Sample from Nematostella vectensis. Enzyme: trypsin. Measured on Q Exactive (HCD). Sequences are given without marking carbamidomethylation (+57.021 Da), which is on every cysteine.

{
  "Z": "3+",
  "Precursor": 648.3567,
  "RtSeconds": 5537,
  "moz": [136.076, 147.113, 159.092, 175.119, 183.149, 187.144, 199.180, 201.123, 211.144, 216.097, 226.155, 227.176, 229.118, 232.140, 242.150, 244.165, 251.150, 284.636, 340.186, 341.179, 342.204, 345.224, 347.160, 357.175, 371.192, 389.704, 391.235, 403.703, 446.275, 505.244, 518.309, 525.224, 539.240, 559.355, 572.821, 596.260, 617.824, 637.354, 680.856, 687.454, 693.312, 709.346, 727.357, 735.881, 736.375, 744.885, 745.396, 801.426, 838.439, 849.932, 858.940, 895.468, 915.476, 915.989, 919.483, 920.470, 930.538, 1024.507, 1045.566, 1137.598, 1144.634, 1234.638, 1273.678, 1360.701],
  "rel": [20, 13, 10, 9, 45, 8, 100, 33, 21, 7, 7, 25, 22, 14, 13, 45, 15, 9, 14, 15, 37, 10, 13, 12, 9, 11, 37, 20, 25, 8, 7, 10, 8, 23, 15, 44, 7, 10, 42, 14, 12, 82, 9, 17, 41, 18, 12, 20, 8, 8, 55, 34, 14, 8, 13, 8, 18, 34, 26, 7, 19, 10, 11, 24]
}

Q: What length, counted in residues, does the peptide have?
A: The peptide has 17 residues.

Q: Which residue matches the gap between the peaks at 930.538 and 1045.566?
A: The observed gap, 115.028, agrees with the residue mass of aspartate (D), 115.027.

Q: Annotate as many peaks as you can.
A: 175.119: y1 +R | 232.140: y2 +G | 345.224: y3 +L | 446.275: y4 +T | 559.355: y5 +L | 687.454: y6 +K | 930.538: y8 +NE | 1045.566: y9 +D | 1144.634: y10 +V | 572.821: y10++ | 1273.678: y11 +E | 1360.701: y12 +S | 680.856: y12++ | 744.885: y13++ +Q | 801.426: y14++ +L | 858.940: y15++ +D | 915.476: y16++ +I | 227.176: b2 +II | 342.204: b3 +D | 735.881: y13-H2O++ | 736.375: y13-NH3++ | 849.932: y15-H2O++ | 199.180: a2 | 201.123: internal-ID-CO | 216.097: internal-QS | 229.118: internal-ID | 242.150: internal-LQ | 357.175: internal-DLQ

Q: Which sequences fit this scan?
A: IIDLQSEVDNEKLTLGR 0.99

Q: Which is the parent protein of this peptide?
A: Peptidase M14 domain-containing protein (NEMVEDRAFT_v1g98336, A7RYY0), residues 70 to 86.

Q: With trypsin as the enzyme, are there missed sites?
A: Missed sites: 1, after K12.

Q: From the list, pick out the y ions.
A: y1, y2, y3, y4, y5, y6, y8, y9, y10, y11, y12, y13, y14, y15 and y16.

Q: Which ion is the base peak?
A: The peak at m/z 199.180 is the ion a2, which here means the first 2 residues (II), charge 1+, minus CO.